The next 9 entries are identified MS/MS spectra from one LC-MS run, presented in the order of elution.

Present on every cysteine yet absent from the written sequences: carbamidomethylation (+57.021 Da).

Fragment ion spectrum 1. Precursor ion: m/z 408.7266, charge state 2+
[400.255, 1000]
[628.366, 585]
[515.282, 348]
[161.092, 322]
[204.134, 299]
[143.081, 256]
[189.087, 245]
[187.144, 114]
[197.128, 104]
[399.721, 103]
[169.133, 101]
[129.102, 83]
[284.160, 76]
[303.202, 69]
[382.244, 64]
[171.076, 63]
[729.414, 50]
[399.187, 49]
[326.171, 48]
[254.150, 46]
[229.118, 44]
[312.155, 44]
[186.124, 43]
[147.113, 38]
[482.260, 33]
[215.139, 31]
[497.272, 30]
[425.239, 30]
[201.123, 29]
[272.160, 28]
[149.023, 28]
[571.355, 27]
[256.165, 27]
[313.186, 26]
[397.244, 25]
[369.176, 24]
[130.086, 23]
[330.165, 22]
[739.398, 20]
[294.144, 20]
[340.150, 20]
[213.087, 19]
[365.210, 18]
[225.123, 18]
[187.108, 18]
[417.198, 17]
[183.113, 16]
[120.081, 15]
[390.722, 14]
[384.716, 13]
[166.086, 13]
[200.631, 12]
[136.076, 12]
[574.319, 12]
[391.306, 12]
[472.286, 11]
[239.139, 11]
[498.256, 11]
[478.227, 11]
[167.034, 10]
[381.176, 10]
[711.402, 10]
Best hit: STLDPVGK 0.99
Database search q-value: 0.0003
Fragment assignments: 129.10 [y1-H2O+] | 130.09 [y1-NH3+] | 147.11 [y1+] | 161.09 [a2+] | 169.13 [PV-CO internal] | 171.08 [b2-H2O+] | 186.12 [y2-H2O+] | 187.11 [y2-NH3+] | 187.14 [TL-CO internal] | 189.09 [b2+] | 197.13 [PV internal] | 200.63 [y4++] | 201.12 [LD-CO internal] | 204.13 [y2+] | 213.09 [DP internal] | 215.14 [TL internal] | 229.12 [LD internal] | 254.15 [PVG internal] | 284.16 [b3-H2O+] | 303.20 [y3+] | 312.16 [DPV internal] | 326.17 [LDP internal] | 330.17 [TLD internal] | 365.21 [y7++] | 369.18 [DPVG internal] | 382.24 [y4-H2O+] | 399.19 [b4-H2O+] | 399.72 [precursor-H2O++] | 400.26 [y4+] | 417.20 [b4+] | 425.24 [LDPV internal] | 497.27 [y5-H2O+] | 498.26 [y5-NH3+] | 515.28 [y5+] | 628.37 [y6+] | 711.40 [y7-H2O+] | 729.41 [y7+]

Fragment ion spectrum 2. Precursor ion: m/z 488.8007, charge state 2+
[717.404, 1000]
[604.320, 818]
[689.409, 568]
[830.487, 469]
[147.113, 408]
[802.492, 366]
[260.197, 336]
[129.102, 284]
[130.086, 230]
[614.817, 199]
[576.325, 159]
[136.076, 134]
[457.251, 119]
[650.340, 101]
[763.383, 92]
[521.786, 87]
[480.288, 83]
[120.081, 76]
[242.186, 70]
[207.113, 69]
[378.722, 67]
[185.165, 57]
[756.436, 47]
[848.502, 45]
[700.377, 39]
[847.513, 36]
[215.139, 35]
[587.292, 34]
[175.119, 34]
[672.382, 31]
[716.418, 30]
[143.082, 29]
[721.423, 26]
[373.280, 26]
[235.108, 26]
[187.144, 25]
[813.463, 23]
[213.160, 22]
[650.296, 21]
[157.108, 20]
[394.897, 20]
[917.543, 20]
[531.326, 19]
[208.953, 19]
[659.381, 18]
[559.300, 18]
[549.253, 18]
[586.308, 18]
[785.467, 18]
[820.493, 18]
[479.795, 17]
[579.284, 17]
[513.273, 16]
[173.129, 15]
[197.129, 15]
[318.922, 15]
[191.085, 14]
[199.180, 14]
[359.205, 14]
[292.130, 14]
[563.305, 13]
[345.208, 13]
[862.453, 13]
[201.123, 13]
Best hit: RVSGGFILK 0.99
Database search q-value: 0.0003
Fragment assignments: 120.08 [immonium F] | 129.10 [y1-H2O+] | 130.09 [y1-NH3+] | 147.11 [y1+] | 242.19 [y2-H2O+] | 260.20 [y2+] | 359.21 [b7++] | 373.28 [y3+] | 457.25 [b5+] | 479.80 [precursor-H2O++] | 480.29 [precursor-NH3++] | 576.33 [a6+] | 586.31 [b6-H2O+] | 587.29 [b6-NH3+] | 604.32 [b6+] | 689.41 [a7+] | 700.38 [b7-NH3+] | 717.40 [b7+] | 721.42 [y7+] | 802.49 [a8+] | 813.46 [b8-NH3+] | 820.49 [y8+] | 830.49 [b8+]
Probably co-isolated: IVITADESK [z=2] - 213.16 [b2+] | 549.25 [y5+] | 650.30 [y6+] | 763.38 [y7+] | 862.45 [y8+]

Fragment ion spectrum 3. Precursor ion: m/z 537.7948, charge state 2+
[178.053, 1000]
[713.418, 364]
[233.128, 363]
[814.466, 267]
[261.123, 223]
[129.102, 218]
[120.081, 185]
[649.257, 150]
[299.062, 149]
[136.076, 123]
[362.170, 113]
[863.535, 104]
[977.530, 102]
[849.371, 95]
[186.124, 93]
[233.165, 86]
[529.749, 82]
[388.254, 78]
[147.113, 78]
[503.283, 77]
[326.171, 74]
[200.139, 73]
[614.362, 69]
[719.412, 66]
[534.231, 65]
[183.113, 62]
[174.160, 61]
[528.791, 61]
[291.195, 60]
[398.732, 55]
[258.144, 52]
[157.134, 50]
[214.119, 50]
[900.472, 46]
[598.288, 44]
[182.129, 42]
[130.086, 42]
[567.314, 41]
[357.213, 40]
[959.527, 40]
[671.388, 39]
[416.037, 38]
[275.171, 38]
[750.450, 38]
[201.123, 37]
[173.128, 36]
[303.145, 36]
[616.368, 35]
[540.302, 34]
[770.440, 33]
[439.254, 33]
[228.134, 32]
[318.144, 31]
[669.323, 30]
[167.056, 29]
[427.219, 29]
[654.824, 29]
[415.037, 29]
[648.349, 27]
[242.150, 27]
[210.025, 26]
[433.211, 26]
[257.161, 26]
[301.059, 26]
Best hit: PYTPIDIQK 0.99
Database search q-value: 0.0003
Fragment assignments: 129.10 [y1-H2O+] | 130.09 [y1-NH3+] | 136.08 [immonium Y] | 147.11 [y1+] | 233.13 [a2+] | 257.16 [y2-H2O+] | 258.14 [y2-NH3+] | 261.12 [b2+] | 275.17 [y2+] | 326.17 [PID internal] | 357.21 [y6++] | 362.17 [b3+] | 388.25 [y3+] | 398.73 [y7-H2O++] | 427.22 [TPID internal] | 439.25 [PIDI internal] | 503.28 [y4+] | 528.79 [precursor-H2O++] | 567.31 [PIDIQ internal] | 616.37 [y5+] | 669.32 [b6-H2O+] | 713.42 [y6+] | 814.47 [y7+] | 959.53 [y8-H2O+] | 977.53 [y8+]

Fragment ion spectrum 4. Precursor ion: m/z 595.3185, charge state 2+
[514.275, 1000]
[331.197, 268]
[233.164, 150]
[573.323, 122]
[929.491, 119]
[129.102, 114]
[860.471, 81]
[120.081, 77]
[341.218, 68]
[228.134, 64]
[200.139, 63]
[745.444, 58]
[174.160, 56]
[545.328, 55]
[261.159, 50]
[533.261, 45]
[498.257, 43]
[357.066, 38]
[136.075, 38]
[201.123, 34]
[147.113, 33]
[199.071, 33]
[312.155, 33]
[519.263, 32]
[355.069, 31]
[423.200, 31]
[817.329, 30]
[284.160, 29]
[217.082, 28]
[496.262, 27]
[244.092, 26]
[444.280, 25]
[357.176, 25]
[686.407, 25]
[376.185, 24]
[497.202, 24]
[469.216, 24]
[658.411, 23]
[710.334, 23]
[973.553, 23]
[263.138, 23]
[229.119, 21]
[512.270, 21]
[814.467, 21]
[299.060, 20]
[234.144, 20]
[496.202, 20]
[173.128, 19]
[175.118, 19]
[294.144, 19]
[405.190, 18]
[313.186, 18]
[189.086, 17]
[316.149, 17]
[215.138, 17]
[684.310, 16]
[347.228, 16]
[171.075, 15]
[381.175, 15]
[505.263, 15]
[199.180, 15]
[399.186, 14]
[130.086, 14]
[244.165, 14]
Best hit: ESIDSITIPSK 0.99
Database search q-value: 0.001
Fragment assignments: 129.10 [y1-H2O+] | 130.09 [y1-NH3+] | 147.11 [y1+] | 189.09 [a2+] | 199.07 [b2-H2O+] | 217.08 [b2+] | 234.14 [y2+] | 312.16 [b3-H2O+] | 313.19 [y3-H2O+] | 316.15 [SID internal] | 331.20 [y3+] | 444.28 [y4+] | 545.33 [y5+] | 658.41 [y6+] | 745.44 [y7+] | 860.47 [y8+] | 973.55 [y9+]

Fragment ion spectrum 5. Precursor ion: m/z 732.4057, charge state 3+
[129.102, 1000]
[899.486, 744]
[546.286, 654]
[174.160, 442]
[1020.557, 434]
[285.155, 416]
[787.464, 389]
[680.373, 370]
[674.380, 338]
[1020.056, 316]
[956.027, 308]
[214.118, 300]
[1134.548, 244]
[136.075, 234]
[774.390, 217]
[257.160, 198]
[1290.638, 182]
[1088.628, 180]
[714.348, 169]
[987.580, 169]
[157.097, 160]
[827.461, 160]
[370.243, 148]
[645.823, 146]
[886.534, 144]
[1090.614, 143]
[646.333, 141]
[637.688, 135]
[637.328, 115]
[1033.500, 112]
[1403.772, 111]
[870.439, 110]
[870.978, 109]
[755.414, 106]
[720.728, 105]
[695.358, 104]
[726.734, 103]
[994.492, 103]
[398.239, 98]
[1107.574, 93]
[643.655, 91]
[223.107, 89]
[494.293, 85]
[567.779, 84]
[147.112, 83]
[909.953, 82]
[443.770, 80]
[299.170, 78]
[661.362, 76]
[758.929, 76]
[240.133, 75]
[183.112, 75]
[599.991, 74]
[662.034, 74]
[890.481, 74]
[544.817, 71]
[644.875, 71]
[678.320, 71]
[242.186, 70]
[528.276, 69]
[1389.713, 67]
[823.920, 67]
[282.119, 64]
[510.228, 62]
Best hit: GVGAIGSHIDSLTTVLKPNSTK 0.99
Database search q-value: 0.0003
Fragment assignments: 129.10 [a2+] | 147.11 [y1+] | 157.10 [b2+] | 214.12 [b3+] | 242.19 [LK internal] | 257.16 [a4+] | 282.12 [GSH internal] | 285.16 [b4+] | 299.17 [GAIG internal] | 370.24 [a5+] | 398.24 [b5+] | 443.77 [y8++] | 494.29 [y9++] | 528.28 [y5-H2O+] | 544.82 [y10++] | 546.29 [y5+] | 644.88 [y12++] | 646.33 [b14-H2O++] | 661.36 [y19+++] | 674.38 [y6+] | 680.37 [y20+++] | 726.73 [precursor-NH3+++] | 758.93 [y14++] | 787.46 [y7+] | 827.46 [y15++] | 870.98 [y16++] | 886.53 [y8+] | 890.48 [y17-H2O++] | 899.49 [y17++] | 956.03 [y18++] | 987.58 [y9+] | 994.49 [b11+] | 1020.06 [y20++] | 1020.56 [y20++ isotope] | 1088.63 [y10+] | 1107.57 [b12+] | 1403.77 [y13+]

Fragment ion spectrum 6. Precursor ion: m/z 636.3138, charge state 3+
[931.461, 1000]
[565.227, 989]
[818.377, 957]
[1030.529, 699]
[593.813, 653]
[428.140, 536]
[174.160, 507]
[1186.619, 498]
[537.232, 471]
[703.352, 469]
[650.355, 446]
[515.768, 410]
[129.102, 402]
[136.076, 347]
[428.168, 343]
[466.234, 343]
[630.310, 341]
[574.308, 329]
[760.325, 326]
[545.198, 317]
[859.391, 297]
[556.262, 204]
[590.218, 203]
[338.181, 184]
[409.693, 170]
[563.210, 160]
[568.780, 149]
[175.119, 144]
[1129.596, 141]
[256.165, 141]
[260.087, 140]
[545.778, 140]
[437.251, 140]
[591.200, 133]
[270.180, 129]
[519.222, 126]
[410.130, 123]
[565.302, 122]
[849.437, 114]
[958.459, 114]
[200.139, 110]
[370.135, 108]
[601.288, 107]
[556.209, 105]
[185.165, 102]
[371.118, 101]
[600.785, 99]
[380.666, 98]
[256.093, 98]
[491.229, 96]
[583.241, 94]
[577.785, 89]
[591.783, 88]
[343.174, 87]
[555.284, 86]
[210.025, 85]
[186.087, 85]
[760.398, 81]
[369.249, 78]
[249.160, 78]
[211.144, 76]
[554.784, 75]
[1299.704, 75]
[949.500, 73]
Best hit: QGSDGYIGVVLDEHVYR 0.99
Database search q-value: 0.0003
Fragment assignments: 136.08 [immonium Y] | 175.12 [y1+] | 186.09 [b2+] | 256.09 [b3-NH3+] | 256.17 [GVV internal] | 260.09 [GSD internal] | 270.18 [IGV internal] | 338.18 [y2+] | 343.17 [y5-H2O++] | 369.25 [IGVV internal] | 370.14 [b4-H2O+] | 371.12 [b4-NH3+] | 409.69 [y6++] | 428.14 [b5-NH3+] | 437.25 [y3+] | 466.23 [y7++] | 515.77 [y8++] | 565.30 [y9++] | 574.31 [y4+] | 590.22 [b6-H2O+] | 591.20 [b6-NH3+] | 593.81 [y10++] | 630.31 [precursor-H2O+++] | 650.36 [y11++] | 703.35 [y5+] | 760.33 [b8-H2O+] | 760.40 [y13++] | 818.38 [y6+] | 859.39 [b9-H2O+] | 931.46 [y7+] | 958.46 [b10-H2O+] | 1030.53 [y8+] | 1129.60 [y9+] | 1186.62 [y10+] | 1299.70 [y11+]

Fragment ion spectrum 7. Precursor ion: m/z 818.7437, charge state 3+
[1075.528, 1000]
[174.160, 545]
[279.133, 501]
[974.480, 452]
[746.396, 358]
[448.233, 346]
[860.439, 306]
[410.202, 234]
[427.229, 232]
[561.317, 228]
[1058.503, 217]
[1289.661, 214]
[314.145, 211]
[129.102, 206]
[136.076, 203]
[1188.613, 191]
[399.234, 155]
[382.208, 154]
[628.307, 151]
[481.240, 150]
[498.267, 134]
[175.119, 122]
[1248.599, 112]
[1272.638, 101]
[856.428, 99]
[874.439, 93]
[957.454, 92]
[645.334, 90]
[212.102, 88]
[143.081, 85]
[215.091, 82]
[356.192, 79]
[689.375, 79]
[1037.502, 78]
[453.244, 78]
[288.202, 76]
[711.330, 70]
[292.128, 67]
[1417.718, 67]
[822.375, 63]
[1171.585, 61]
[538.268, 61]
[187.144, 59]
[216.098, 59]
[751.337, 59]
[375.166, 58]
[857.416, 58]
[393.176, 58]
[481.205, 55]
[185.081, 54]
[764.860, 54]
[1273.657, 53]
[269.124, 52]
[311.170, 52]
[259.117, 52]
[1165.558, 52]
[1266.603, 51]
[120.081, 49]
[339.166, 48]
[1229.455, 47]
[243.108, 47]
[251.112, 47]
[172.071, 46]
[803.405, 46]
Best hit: AAGNIAFGTAYQTITNNGQICLR 0.99
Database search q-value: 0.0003
Fragment assignments: 120.08 [immonium F] | 136.08 [immonium Y] | 143.08 [b2+] | 172.07 [GN internal] | 175.12 [y1+] | 216.10 [TN internal] | 243.11 [AGN internal] | 288.20 [y2+] | 292.13 [YQ internal] | 314.15 [b4+] | 356.19 [AGNI internal] | 375.17 [YQT-H2O internal] | 393.18 [YQT internal] | 399.23 [a5+] | 410.20 [b5-NH3+] | 427.23 [b5+] | 448.23 [y3+] | 481.24 [b6-NH3+] | 498.27 [b6+] | 538.27 [y9++] | 561.32 [y4+] | 628.31 [b7-NH3+] | 645.33 [b7+] | 689.38 [y5+] | 746.40 [y6+] | 803.41 [b9+] | 856.43 [b10-H2O+] | 857.42 [b10-NH3+] | 860.44 [y7+] | 874.44 [b10+] | 957.45 [y8-NH3+] | 974.48 [y8+] | 1037.50 [b11+] | 1058.50 [y9-NH3+] | 1075.53 [y9+] | 1165.56 [b12+] | 1171.59 [y10-NH3+] | 1188.61 [y10+] | 1248.60 [b13-H2O+] | 1266.60 [b13+] | 1272.64 [y11-NH3+] | 1289.66 [y11+] | 1417.72 [y12+]

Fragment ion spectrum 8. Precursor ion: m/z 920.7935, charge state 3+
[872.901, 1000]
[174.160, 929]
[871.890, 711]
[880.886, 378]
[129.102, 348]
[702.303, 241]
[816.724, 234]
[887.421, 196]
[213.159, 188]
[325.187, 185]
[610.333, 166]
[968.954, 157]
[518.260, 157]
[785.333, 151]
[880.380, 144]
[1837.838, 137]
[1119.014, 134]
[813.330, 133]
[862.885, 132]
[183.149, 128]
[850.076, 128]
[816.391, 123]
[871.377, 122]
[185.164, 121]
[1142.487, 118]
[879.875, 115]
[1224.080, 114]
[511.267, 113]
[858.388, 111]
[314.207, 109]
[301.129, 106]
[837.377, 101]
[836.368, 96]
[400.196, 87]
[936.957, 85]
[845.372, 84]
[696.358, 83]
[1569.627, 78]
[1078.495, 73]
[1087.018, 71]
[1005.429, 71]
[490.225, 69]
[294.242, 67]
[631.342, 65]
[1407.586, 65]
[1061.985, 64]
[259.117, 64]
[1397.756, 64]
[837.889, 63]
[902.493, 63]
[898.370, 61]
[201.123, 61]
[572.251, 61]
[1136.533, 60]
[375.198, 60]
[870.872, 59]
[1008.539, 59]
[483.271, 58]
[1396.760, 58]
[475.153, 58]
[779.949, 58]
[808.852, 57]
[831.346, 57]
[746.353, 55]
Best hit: VITPINWVPGDDVLVHM[Oxidation]GVPDDEAR 0.99
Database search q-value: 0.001
Fragment assignments: 185.16 [a2+] | 213.16 [b2+] | 314.21 [b3+] | 375.20 [y3+] | 490.23 [y4+] | 702.30 [y6+] | 816.39 [y22+++] | 816.72 [y22+++ isotope] | 850.08 [y23+++] | 858.39 [y8+] | 936.96 [y18-CH4SO++] | 968.95 [y18++] | 1005.43 [y9+] | 1061.99 [y19++] | 1078.50 [y10-CH4SO+] | 1087.02 [y20-CH4SO++] | 1119.01 [y20++] | 1142.49 [y10+] | 1224.08 [y22++] | 1837.84 [y17+]

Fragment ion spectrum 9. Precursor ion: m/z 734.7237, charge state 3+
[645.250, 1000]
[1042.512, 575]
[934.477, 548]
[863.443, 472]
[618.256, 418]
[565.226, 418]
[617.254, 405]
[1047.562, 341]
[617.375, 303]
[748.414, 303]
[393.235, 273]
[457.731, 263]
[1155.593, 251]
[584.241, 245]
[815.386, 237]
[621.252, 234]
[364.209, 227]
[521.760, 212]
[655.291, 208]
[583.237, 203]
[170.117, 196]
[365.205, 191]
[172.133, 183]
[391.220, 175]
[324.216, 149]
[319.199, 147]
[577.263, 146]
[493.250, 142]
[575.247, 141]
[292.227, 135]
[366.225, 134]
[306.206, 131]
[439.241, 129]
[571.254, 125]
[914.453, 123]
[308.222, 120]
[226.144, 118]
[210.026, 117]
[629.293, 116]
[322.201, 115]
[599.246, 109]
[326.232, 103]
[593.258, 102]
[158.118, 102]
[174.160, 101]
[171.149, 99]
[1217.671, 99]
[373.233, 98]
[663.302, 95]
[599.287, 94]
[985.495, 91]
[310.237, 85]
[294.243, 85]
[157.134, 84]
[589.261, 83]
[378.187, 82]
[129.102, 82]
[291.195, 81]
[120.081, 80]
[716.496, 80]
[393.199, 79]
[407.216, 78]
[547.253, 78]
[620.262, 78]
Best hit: REDIDSVVAGIIADMPFVVR 0.99
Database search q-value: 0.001
Fragment assignments: 120.08 [immonium F] | 457.73 [b8++] | 493.25 [b9++] | 521.76 [b10++] | 617.38 [y5+] | 629.29 [b5+] | 748.41 [y6+] | 815.39 [b7+] | 863.44 [y7+] | 914.45 [b8+] | 934.48 [y8+] | 985.50 [b9+] | 1042.51 [b10+] | 1047.56 [y9+] | 1155.59 [b11+] | 1217.67 [y11+]

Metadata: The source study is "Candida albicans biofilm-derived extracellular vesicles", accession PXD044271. The sample originates from Candida albicans. Proteomic identification of proteins carried by extracellular vesicles isolated from 48-h biofilms of Candida albicans, used to study the vesicles' roles in caspofungin tolerance, biofilm detachment and proteolytic activity. The deposited run covers vesicles from strain SC5314. Biofilm EVs (20 µg protein) lysed in SDS with sonication, TCA precipitated, SP3 bead cleanup, DTT/IAA, Trypsin/Lys-C digestion; nanoLC (PepMap C18) coupled to Q Exactive, data-dependent MS/MS, Mascot search against Swiss-Prot Fungi. The sample: strain: SC5314; material: biofilm-derived extracellular vesicles; medium: RPMI 1640 with HEPES; time: 48 h biofilm growth. Proteins were proteolysed with trypsin. Spectra were acquired on Q Exactive HF.